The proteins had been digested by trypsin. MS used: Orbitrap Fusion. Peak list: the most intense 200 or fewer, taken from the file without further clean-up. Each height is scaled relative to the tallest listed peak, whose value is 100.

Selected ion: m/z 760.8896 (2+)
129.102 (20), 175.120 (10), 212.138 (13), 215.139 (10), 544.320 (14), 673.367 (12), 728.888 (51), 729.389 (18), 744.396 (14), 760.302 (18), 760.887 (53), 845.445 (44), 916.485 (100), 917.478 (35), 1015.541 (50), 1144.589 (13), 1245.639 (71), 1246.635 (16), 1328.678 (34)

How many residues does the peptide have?
Residue count: 14.

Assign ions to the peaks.
y1+ 175.12, b2-CH4SO+ 212.14, y5+ 544.32, y6+ 673.37, prec-CH4SO++ 728.89, prec-CH4SO++ iso1 729.39, y7+ 744.40, prec++ 760.89, y8+ 845.45, y9+ 916.49, y10+ 1015.54, y11+ 1144.59, y12+ 1245.64, y12+ iso1 1246.64, y13-CH4SO+ 1328.68

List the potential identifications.
  KM(ox)TEVATAEGVNVR (0.99)